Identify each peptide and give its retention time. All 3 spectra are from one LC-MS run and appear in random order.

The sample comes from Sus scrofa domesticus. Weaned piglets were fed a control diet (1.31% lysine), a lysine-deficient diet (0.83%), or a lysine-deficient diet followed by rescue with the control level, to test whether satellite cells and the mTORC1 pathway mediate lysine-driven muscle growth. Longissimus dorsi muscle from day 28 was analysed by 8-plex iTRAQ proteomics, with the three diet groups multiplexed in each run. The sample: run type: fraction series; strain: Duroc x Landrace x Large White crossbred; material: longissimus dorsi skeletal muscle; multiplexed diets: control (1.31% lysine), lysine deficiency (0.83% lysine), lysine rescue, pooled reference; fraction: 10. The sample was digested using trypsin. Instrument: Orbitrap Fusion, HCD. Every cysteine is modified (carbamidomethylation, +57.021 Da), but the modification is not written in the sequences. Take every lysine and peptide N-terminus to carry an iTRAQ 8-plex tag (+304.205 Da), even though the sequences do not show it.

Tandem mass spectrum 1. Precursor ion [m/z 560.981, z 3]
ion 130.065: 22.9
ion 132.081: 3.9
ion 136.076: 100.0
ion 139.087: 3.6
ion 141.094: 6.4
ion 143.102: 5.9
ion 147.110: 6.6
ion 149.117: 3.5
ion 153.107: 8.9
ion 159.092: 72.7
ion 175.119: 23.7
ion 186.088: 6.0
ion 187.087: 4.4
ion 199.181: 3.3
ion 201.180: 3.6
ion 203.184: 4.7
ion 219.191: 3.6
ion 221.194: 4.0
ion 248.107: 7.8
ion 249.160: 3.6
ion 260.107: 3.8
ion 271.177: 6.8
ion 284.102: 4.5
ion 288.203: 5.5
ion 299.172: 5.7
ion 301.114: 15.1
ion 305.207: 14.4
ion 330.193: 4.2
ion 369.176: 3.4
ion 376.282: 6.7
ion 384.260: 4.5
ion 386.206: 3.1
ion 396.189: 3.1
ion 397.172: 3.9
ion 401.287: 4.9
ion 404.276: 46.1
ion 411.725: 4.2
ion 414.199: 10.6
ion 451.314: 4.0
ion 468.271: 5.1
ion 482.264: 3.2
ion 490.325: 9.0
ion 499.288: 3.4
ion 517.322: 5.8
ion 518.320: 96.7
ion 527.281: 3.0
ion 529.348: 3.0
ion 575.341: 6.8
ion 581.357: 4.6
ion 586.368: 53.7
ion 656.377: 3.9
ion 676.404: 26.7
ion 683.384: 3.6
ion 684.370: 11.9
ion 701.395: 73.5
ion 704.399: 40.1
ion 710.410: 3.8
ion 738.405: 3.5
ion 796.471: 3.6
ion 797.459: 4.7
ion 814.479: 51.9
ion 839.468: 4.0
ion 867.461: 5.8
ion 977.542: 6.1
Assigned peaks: 175.119 = y1 +R, 288.203 = y2 +I, 401.287 = y3 +L, 529.348 = y4 +Q, 586.368 = y5 +G, 701.395 = y6 +N[+0.9840], 814.479 = y7 +L, 977.542 = y8 +Y, 518.320 = b2 +VN, 704.399 = b3 +W, 867.461 = b4 +Y, 271.177 = y2-NH3, 384.260 = y3-NH3, 684.370 = y6-NH3, 797.459 = y7-NH3, 490.325 = a2, 676.404 = a3, 839.468 = a4, 186.088 = int. GQ, 299.172 = int. GQL, 301.114 = int. N[+0.9840]GQ, 414.199 = int. LN[+0.9840]GQ, 136.076 = imm(Y), 159.092 = imm(W)
Putative peptide: VNWYLN[+0.9840]GQLIR
Confidence: very strong, 99%
RT (min): 62.8

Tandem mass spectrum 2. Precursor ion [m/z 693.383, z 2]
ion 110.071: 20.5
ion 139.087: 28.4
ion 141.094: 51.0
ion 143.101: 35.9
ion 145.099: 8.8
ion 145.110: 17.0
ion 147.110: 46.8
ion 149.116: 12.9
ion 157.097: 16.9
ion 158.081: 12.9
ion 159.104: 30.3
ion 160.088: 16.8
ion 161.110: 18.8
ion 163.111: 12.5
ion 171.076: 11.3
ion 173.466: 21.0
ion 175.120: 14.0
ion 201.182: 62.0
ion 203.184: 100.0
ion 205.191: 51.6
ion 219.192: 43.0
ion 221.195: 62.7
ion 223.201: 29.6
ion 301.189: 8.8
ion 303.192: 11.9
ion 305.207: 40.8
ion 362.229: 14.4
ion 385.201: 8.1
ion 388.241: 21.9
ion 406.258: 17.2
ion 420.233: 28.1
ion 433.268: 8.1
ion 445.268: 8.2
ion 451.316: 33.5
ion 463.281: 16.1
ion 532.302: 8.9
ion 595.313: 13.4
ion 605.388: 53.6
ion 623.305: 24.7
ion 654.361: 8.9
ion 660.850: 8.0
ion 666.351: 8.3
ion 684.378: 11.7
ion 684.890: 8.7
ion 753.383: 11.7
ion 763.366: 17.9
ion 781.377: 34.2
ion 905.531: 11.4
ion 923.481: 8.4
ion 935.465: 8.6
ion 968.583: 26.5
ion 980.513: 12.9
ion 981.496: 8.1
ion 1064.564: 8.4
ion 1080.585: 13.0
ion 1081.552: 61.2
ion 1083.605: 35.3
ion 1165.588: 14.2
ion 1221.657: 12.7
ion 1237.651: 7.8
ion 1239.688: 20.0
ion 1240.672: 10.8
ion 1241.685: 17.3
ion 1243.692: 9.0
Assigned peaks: 451.316 = y1 +K, 605.388 = y3 +PG, 923.481 = y6 +CAS, 980.513 = y7 +G, 406.258 = b1 +T, 463.281 = b2 +G, 623.305 = b3 +C, 781.377 = b5 +AS, 935.465 = b7 +PG, 445.268 = b2-H2O, 763.366 = b5-H2O, 595.313 = a3, 753.383 = a5, 684.378 = p-H2O^2
Putative peptide: TGCASPGK
Confidence: strong, 95%
RT (min): 16.9

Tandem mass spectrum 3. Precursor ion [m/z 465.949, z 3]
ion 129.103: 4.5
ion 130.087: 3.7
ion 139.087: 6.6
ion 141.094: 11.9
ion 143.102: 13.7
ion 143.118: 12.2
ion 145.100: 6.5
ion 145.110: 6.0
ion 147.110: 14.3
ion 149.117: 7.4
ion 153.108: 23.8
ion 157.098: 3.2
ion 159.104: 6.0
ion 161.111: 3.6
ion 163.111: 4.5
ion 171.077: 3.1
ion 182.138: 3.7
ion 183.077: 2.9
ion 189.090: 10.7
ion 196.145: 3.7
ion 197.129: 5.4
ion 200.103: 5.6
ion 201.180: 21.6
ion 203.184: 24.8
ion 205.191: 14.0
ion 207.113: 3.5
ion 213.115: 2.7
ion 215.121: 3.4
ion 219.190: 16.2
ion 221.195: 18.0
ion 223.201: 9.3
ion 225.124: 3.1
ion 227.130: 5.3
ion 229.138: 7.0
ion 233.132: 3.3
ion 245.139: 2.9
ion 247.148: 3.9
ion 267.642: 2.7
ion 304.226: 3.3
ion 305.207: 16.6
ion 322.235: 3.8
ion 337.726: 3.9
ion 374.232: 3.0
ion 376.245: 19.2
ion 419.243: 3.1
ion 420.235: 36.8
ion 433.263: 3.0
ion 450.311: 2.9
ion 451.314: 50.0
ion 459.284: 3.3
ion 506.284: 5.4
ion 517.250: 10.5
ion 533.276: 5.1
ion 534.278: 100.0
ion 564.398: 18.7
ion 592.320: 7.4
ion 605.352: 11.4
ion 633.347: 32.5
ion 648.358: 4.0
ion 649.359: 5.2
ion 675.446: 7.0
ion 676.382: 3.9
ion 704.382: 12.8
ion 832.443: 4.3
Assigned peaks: 451.314 = y1 +K, 564.398 = y2 +L, 420.235 = b1 +N[+0.9840], 534.278 = b2 +N, 633.347 = b3 +V, 704.382 = b4 +A, 832.443 = b5 +Q, 517.250 = b2-NH3, 506.284 = a2, 605.352 = a3, 200.103 = int. AQ, 305.207 = intact tag
Putative peptide: N[+0.9840]NVAQLK
Confidence: very strong, 98%
RT (min): 31.7